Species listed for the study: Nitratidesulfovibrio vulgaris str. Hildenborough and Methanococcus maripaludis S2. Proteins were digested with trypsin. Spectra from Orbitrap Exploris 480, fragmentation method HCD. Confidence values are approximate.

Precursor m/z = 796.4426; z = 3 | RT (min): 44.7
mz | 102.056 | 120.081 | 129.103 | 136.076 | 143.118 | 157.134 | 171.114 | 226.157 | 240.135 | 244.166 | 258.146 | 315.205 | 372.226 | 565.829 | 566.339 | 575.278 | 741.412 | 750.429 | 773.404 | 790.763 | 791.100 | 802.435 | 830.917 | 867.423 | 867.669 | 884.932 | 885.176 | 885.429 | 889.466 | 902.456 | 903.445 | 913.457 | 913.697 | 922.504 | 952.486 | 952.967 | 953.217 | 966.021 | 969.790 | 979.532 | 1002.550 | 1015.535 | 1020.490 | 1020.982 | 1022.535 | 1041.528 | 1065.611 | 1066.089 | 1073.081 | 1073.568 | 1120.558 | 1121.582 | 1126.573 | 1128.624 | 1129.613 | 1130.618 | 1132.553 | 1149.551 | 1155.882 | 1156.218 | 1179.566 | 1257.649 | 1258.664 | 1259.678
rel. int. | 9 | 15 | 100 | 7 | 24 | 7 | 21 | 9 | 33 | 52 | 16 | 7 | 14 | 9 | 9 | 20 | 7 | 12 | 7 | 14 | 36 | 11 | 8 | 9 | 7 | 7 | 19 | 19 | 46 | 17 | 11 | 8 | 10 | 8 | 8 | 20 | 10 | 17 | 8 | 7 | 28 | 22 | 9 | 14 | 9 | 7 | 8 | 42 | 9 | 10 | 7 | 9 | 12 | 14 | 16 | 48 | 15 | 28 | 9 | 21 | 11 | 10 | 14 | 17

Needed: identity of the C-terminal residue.
Lysine, i.e. K.

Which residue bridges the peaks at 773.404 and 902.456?
The gap is 129.052, which matches glutamate (E), residue mass 129.043.

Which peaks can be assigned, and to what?
y2 (244.166); y3 (315.205); y4 (372.226); y8 (802.435); y9 (889.466); y10 (1002.550); y11^2 (565.829); y12 (1259.678); b2 (258.146); b7 (773.404); b8 (902.456); b9 (1015.535); b10 (1128.624); b11 (1257.649); y1-18 (129.103); y2-18 (226.157); y21-17^2 (1121.582); b2-18 (240.135); b8-17 (885.429); b13-17^2 (741.412); precursor-17^3 (790.763); imm(E) (102.056); precursor-17^3+i (791.100)

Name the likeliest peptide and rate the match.
KESLSVEELIEKISSETIGAPK (prob. 99%)

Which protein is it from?
Threonine--tRNA ligase (thrS, Q6M057, Methanococcus maripaludis), residues 585 to 606.